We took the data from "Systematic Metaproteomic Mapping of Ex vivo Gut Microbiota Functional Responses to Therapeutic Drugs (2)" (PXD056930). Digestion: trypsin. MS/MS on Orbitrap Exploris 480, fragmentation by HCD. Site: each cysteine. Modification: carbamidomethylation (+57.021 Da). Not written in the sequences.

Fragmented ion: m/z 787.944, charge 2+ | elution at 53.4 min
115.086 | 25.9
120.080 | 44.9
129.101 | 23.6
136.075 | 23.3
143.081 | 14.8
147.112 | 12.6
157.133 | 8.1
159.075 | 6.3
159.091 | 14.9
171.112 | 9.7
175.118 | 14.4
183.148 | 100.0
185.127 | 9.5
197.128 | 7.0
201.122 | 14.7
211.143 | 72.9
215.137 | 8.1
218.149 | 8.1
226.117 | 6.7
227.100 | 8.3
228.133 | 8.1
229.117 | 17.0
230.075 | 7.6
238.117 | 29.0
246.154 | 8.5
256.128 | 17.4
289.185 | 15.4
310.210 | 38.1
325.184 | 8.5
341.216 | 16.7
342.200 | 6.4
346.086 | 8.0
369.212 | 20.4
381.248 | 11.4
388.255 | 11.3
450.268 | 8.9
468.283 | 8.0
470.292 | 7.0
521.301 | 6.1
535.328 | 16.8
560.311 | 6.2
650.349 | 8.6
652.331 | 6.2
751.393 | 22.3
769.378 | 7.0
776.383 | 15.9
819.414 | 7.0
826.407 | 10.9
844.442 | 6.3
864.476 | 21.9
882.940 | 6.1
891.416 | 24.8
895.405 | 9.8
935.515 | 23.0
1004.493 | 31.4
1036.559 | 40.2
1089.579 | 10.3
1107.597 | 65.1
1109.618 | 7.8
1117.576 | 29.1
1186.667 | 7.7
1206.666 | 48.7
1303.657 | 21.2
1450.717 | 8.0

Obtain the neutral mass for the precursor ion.
That works out to 1573.873 Da: (m/z − 1.00728) × 2.

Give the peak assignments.
147.112 -> y1 | 218.149 -> y2 | 289.185 -> y3 | 388.255 -> y4 | 650.349 -> y6 | 751.393 -> y7 | 864.476 -> y8 | 935.515 -> y9 | 1036.559 -> y10 | 1107.597 -> y11 | 1206.666 -> y12 | 159.075 -> b2 | 256.128 -> b3 | 369.212 -> b4 | 468.283 -> b5 | 129.101 -> y1-H2O | 201.122 -> y2-NH3 | 1089.579 -> y11-H2O | 238.117 -> b3-H2O | 450.268 -> b5-H2O | 521.301 -> b6-H2O | 228.133 -> a3 | 341.216 -> a4 | 157.133 -> internal-AI-CO | 171.112 -> internal-VA | 183.148 -> internal-PI-CO | 185.127 -> internal-AI | 197.128 -> internal-IT-H2O | 211.143 -> internal-PI | 215.137 -> internal-IT | 310.210 -> internal-PIV | 381.248 -> internal-PIVA | 120.080 -> immonium F

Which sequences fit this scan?
* GTPIVATAITDFVAAK [firm, 99%]
Likely co-fragmented peptide: AANDDLLNSFWLLDSEKGEAR (3+), giving 143.081 -> b2 | 175.118 -> y1 | 246.154 -> y2 | 560.311 -> y5 | 776.383 -> y7 | 891.416 -> y8 | 1004.493 -> y9 | 1117.576 -> y10 | 1303.657 -> y11 | 1450.717 -> y12